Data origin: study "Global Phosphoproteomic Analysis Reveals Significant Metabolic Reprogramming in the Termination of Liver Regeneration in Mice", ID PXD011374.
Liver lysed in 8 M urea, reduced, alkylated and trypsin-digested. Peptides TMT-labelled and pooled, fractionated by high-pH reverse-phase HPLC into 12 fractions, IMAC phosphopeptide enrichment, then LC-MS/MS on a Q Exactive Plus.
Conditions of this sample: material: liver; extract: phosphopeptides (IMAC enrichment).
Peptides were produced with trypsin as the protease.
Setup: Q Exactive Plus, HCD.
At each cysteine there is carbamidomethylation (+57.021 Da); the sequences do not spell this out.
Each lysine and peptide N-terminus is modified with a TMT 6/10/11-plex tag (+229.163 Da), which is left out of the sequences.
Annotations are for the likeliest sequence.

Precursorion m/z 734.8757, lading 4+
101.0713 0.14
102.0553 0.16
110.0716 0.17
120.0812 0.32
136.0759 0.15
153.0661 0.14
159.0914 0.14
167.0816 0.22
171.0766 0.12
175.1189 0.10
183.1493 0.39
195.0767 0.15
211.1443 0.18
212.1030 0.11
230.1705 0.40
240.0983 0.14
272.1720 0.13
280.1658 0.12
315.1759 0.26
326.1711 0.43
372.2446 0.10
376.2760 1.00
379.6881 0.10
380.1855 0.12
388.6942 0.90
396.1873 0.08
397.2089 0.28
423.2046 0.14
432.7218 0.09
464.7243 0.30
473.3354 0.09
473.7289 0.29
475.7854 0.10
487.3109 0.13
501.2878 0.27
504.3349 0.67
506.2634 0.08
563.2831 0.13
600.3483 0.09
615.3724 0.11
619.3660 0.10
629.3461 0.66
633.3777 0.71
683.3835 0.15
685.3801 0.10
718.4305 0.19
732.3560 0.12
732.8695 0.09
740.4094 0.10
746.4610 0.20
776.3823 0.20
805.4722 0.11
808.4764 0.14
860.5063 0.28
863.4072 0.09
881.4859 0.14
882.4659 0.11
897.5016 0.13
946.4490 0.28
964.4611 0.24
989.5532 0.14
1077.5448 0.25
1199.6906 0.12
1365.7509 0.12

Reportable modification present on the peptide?
Yes, oxidation on M5 and phosphorylation on S14.

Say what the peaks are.
  376.2760 y1
  633.3777 y3
  504.3349 y2
  629.3461 b4
  326.1711 internal PID
  230.1705 tag ion
  183.1493 internal LP-CO
  397.2089 internal PIDA
  860.5063 y5
  946.4490 b7-H2O
  501.2878 b3
  1077.5448 b8
  964.4611 b7
  746.4610 y4
  776.3823 b5
  211.1443 internal LP
  102.0553 imm(E)
  683.3835 y10-H3PO4++
  101.0713 imm(Q)
  881.4859 y14-H3PO4++
  989.5532 y6
  487.3109 y2-NH3
  1365.7509 y10-H3PO4
  1199.6906 y8
  615.3724 y3-H2O
  372.2446 b2
  600.3483 y8++
  863.4072 b6

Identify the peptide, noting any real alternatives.
AAEQM(+15.99)STLPIDAPS(+79.97)PLENLEQK (near certain, 99%)

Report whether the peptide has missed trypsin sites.
None present.

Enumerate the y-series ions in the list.
y1, y2, y3, y4, y5, y6 and y8.

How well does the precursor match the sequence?
A theoretical m/z of 734.8737 puts the error at +2.8 ppm.